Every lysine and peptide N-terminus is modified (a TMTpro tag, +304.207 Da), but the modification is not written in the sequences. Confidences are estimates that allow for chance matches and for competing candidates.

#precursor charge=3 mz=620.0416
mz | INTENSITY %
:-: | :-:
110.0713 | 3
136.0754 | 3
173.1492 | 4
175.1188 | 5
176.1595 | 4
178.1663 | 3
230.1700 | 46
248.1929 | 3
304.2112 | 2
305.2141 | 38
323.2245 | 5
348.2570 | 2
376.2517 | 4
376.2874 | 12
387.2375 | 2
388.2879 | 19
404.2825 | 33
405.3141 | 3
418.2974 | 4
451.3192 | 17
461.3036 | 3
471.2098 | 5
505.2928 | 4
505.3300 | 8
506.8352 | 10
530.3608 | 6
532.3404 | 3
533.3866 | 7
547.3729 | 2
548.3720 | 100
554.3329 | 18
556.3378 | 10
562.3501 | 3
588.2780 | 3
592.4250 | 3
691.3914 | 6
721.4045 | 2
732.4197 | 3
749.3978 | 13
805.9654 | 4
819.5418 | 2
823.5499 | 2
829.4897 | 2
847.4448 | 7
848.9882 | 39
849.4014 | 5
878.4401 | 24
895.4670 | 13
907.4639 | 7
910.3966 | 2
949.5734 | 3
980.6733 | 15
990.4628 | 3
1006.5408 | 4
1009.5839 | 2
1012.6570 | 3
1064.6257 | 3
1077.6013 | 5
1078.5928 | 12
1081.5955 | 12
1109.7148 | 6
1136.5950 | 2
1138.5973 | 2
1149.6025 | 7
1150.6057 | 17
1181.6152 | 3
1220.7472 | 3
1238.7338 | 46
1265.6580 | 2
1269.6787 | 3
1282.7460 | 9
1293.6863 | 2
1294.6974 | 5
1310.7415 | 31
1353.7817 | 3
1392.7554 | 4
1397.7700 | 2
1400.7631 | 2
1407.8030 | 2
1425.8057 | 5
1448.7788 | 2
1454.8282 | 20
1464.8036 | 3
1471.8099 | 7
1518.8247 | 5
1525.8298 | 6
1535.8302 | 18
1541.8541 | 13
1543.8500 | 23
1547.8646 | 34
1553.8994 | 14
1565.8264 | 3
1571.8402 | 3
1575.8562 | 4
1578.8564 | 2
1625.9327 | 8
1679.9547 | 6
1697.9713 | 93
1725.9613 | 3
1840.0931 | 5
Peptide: VTDEEKPK
Probability: 0.99
Mods: only the fixed ones | Calculated monoisotopic mass: 1857.1029 Da | Backbone bonds with an ion: 6 of 7 | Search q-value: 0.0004 | Protein: E3 ubiquitin-protein ligase UBR4 (Ubr4, A2AN08) | Protein positions: 1775-1782 | Neutral mass: 1857.103 Da
Assignments: 451.3192 [y1 +K], 548.3720 [y2 +P], 980.6733 [y3 +K], 1109.7148 [y4 +E], 1353.7817 [y6 +DE], 1454.8282 [y7 +T], 404.2825 [b1 +V], 505.3300 [b2 +T], 749.3978 [b4 +DE], 878.4401 [b5 +E], 1310.7415 [b6 +K], 1407.8030 [b7 +P], 530.3608 [y2-18], 1220.7472 [y5-18], 376.2874 [a1], 721.4045 [a4], 1282.7460 [a6], 691.3914 [internal-EEK], 305.2141 [cleaved tag]

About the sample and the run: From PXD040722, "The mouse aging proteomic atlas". The material is from Mus musculus. Recorded for this sample: strain: C57BL/6J; genotype: wild type; mixed in run: ages 6, 15, 24 and 30 months. The sample was digested using trypsin. Instrument of acquisition: Orbitrap Fusion Lumos.